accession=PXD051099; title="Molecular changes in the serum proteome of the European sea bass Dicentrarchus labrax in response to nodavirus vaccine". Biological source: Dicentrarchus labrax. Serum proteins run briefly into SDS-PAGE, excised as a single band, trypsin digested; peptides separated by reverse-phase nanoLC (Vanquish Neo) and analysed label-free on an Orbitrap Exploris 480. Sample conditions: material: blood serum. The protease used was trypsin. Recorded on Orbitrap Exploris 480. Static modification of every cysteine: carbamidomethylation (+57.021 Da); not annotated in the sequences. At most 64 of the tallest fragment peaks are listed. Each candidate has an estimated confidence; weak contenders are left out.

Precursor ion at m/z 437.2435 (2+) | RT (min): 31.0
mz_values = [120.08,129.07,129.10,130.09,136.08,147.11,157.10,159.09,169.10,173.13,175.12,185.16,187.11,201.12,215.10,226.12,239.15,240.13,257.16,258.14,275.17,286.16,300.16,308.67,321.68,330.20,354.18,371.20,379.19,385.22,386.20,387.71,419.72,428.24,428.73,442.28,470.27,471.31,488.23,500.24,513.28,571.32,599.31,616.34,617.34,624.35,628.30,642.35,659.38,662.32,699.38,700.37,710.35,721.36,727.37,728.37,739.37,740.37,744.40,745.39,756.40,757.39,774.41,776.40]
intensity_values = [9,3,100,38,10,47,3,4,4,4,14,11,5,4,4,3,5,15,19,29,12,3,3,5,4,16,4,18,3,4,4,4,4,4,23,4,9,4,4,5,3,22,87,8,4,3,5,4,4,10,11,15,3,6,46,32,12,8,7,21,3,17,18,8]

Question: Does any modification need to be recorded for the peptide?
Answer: No, none.

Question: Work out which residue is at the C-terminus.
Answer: Residue: lysine (K).

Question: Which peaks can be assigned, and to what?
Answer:
y1 147.11
y2 275.17
y5 659.38
y5²⁺ 330.20
y6 774.41
y6²⁺ 387.71
b2 215.10
b3 371.20
b4 470.27
b5 599.31
b5²⁺ 300.16
b6 727.37
y1-H2O 129.10
y1-NH3 130.09
y2-H2O 257.16
y2-NH3 258.14
y3-H2O 386.20
y5-NH3 642.35
y5-NH3²⁺ 321.68
y6-H2O 756.40
y6-NH3 757.39
y6-NH3²⁺ 379.19
b3-NH3 354.18
a2 187.11
a4 442.28
a5 571.32
a6 699.38
p-H2O²⁺ 428.24
p-NH3²⁺ 428.73
int RVE 385.22
int DRVE 500.24
int RVEQ 513.28

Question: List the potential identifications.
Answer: VDRVEQK (0.99)

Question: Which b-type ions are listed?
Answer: b2, b3, b4, b5 and b6.

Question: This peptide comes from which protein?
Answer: Alpha-2-macroglobulin (LOC127362163, A0A8P4KEH9), residues 1398 to 1404 (other genes whose proteins hold it: 11).

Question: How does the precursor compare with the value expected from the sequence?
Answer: With a calculated m/z of 437.2431, the error comes to +1.0 ppm.